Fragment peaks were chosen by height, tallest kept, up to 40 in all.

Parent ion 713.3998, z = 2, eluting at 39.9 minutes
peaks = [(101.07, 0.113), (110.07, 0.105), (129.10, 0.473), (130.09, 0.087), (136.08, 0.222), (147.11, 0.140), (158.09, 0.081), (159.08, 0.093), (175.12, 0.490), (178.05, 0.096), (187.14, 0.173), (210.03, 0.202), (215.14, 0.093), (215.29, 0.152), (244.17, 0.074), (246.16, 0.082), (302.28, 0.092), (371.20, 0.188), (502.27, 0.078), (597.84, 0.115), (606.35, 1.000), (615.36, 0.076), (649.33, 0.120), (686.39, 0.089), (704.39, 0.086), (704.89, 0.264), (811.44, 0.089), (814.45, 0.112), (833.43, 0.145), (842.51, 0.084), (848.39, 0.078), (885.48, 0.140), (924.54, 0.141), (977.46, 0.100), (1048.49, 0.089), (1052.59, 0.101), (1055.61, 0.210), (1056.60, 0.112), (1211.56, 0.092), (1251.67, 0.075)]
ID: VDRGLAQAIQQAR
Certainty: almost certain
Formula: C59H104N22O19; Precursor mass error: +0.2 ppm; Share of listed intensity explained: 56%; Backbone bonds with an ion: 10 of 12; Protein: Flagellar associated protein, transcriptional coactivator-like protein (Esi_0061_0121, D8LR14); Residues: 71-83; Protein's organism: Ectocarpus siliculosus; Neutral mass: 1424.785 Da; Order taken from the database: V1-D2, G4-L5
Fragment assignments:
101.07,immonium Q
158.09,y_1-NH3
175.12,y_1
246.16,y_2
371.20,b_3
502.27,y_4
597.84,y_11-NH3++
606.35,y_11++
615.36,y_5
686.39,y_6
704.39,p-H2O++
704.89,p-NH3++
811.44,b_8
814.45,y_7
885.48,y_8
924.54,b_9
1052.59,b_10
1055.61,y_10
1251.67,b_12

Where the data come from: organism=Ectocarpus siliculosus. Sample details: strain: Ec32; material: histones from isolated nuclei; extract: acid-extracted histones, SDS-PAGE gel band, protease digest. Peptides were generated by digestion with trypsin. Spectra were acquired by HCD fragmentation; the instrument was Q Exactive HF-X.